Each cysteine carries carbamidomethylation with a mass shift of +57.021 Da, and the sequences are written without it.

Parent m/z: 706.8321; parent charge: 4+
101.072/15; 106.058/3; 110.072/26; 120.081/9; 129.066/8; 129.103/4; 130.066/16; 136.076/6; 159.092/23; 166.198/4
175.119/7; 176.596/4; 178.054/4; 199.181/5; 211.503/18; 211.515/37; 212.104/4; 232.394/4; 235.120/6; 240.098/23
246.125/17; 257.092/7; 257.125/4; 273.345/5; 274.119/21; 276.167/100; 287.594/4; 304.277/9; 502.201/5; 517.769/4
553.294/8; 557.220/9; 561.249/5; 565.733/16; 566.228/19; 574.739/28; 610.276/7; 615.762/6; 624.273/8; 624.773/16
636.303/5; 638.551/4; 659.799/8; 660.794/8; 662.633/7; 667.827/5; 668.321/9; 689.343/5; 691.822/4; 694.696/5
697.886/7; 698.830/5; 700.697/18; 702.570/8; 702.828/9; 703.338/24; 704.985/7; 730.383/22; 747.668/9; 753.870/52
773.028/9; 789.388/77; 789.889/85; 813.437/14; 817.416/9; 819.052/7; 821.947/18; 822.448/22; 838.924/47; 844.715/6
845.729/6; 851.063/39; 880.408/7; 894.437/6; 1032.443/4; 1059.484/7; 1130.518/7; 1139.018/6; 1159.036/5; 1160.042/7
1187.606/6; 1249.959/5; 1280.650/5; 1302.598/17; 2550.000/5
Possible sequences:
#1 WSPHHNCTQVATANDTTLRGWDTR	probable, 90%
Modified residues: only the fixed ones; Calculated monoisotopic mass: 2823.2896 Da; Mass error: +3.4 ppm; Share of listed intensity explained: 57%; Bonds covered: 10 of 23; Species: Homo sapiens; Neutral mass: 2823.299 Da; Order taken from the database: W1-S2, P3-H4, H5-Q9, N14-D15, T16-D22
Fragment matches:
ion	m/z
immonium Q	101.072
immonium H	110.072
immonium W	159.092
y1	175.119
int PH	235.120
a2	246.125
b2	274.119
y2	276.167
b8-NH3++	502.201
y9++	553.294
b9-H2O++	565.733
b9-NH3++	566.228
b9++	574.739
b10-NH3++	615.762
b10++	624.273
y22++++	638.551
b11++	659.799
y11++	667.827
prec-NH3++++	702.570
y12++	703.338
y13++	753.870
y20+++	773.028
y14++	789.388
y14++ iso1	789.889
y15++	838.924
y22+++	851.063
y16-NH3++	894.437
y20++	1159.036

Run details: The sample was taken from Homo sapiens. U2OS cells expressing lysine-deficient tagged SUMO; SUMO conjugates purified, digested, SUMO-modified peptides enriched and analysed unfractionated and in fractions by nanoLC-MS/MS on a Q Exactive HF. Sample conditions: strain: U2OS; material: cells; method: Q Exactive HF; fraction: F5. Protein cleavage by trypsin. Fragmentation method: HCD.